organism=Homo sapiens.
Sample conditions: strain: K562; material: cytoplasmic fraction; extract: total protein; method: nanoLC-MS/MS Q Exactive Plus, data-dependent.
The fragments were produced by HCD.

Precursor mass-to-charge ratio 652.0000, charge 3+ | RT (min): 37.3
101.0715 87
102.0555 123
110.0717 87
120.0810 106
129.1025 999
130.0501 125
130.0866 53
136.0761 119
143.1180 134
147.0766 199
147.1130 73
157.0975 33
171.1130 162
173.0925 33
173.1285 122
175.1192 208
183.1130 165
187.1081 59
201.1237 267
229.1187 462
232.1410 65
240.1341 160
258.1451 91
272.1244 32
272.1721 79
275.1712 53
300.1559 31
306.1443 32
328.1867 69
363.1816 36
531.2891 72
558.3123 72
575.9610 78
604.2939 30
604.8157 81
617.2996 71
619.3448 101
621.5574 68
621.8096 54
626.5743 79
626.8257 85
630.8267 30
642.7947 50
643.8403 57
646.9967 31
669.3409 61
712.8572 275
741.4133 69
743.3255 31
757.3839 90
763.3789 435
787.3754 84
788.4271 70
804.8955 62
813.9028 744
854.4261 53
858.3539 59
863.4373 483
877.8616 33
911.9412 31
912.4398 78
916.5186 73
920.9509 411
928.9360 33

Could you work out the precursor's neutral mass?
1952.978 Da [(m/z − 1.00728) × 3].

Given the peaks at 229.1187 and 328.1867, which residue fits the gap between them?
Peak-to-peak difference 99.0680; matches valine (V), residue mass 99.0684.

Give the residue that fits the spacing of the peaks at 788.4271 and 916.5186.
The match is lysine (K): gap 128.0915, residue mass 128.0950.

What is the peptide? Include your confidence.
LDVTTSEYEKEKLNER
Est. probability: 99%
Not ruled out: none

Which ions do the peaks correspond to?
  102.06 imm E
  136.08 imm Y
  175.12 y1
  201.12 a2
  229.12 b2
  240.13 int EK-H2O
  258.15 int EK
  328.19 b3
  531.29 y4
  575.96 y14^3
  604.82 y9^2
  669.34 y10^2
  712.86 y11^2
  763.38 y12^2
  788.43 y6
  804.90 y13-H2O^2
  813.90 y13^2
  854.43 y14-H2O^2
  863.44 y14^2
  911.94 y15-H2O^2
  912.44 y15-NH3^2
  916.52 y7
  920.95 y15^2